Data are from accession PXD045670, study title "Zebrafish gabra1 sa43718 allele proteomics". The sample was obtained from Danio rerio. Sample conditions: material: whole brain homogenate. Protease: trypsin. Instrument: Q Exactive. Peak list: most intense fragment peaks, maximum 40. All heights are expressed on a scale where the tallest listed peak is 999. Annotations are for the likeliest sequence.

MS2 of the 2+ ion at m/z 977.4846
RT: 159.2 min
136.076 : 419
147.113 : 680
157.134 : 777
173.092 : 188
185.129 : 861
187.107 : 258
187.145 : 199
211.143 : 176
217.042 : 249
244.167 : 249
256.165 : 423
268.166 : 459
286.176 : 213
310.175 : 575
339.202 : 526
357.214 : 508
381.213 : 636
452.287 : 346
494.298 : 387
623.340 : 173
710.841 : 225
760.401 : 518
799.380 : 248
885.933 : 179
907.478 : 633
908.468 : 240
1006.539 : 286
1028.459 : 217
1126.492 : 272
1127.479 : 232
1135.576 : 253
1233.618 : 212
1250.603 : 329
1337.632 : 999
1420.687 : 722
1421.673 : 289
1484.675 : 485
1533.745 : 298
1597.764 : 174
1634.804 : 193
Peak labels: y1 +K = 147.113 | y2 +Y = 310.175 | y3 +A = 381.213 | y4 +I = 494.298 | y5 +E = 623.340 | y6 +H = 760.401 | y7 +F = 907.478 | y8 +V = 1006.539 | y9 +E = 1135.576 | y10 +D = 1250.603 | y11 +S = 1337.632 | y12 +M(ox) = 1484.675 | y13 +L = 1597.764 | y13++ = 799.380 | b2 +AI = 185.129 | b3 +A = 256.165 | b4 +T = 357.214 | y14-CH4SO = 1634.804 | b4-H2O = 339.202 | b5-H2O = 452.287 | a2 = 157.134 | internal AT = 173.092 | internal IAT-H2O = 268.166 | internal IAT = 286.176 | Imm-Y = 136.076
Leading candidate: AIATLM(ox)SDEVFHEIAYK (0.99)
Elemental formula: C88H136N20O28S | Theoretical neutral mass: 1952.9554 Da | Error: -0.4 ppm | Backbone bonds with an ion: 15 of 16 | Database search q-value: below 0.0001 | Protein match: Solute carrier family 4 member 4a isoform X1 (slc4a4a, A0AC58JKC2) | Protein positions: 414-430